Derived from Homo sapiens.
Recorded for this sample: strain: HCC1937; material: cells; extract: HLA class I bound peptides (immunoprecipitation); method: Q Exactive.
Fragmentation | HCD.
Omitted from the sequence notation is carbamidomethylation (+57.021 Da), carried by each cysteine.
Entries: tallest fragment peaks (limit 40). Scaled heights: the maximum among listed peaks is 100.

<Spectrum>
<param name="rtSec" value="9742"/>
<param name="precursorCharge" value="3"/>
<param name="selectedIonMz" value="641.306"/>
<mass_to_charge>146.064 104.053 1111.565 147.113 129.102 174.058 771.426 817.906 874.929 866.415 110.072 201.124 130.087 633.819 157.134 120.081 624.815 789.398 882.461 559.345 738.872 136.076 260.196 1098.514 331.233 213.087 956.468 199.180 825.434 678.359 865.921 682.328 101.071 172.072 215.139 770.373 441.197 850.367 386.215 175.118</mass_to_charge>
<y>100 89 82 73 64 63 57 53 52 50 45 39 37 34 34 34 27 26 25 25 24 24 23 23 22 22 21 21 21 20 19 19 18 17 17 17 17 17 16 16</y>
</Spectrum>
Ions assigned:
| m/z | ion |
|---|---|
| 147.11 | y1 +K |
| 260.20 | y2 +I |
| 331.23 | y3 +A |
| 559.35 | y5 +LD |
| 771.43 | y7 +PD |
| 386.22 | y7^2 |
| 1111.57 | y10 +PDQ |
| 624.82 | y11^2 +H |
| 682.33 | y12^2 +D |
| 738.87 | y13^2 +L |
| 789.40 | y14^2 +T |
| 817.91 | y15^2 +G |
| 874.93 | y16^2 +N |
| 174.06 | b1 +(ac)-M |
| 129.10 | y1-H2O |
| 130.09 | y1-NH3 |
| 882.46 | y8-NH3 |
| 865.92 | y16-H2O^2 |
| 866.42 | y16-NH3^2 |
| 146.06 | a1 |
| 172.07 | int NG |
| 213.09 | int PD |
| 215.14 | int TL |
| 441.20 | int PDLD |
| 101.07 | Q immonium |
| 104.05 | M immonium |
| 110.07 | H immonium |
Sequences that fit:
1) (ac)-MNGTLDHPDQPDLDAIK (near certain, 99%)
Mods: acetylation on the N-terminus
Cleavages seen: 12 of 16
Taxon: Homo sapiens
Neutral mass: 1920.896 Da
Order not shown by the fragments: P8-Q10, P11-D12, L13-D14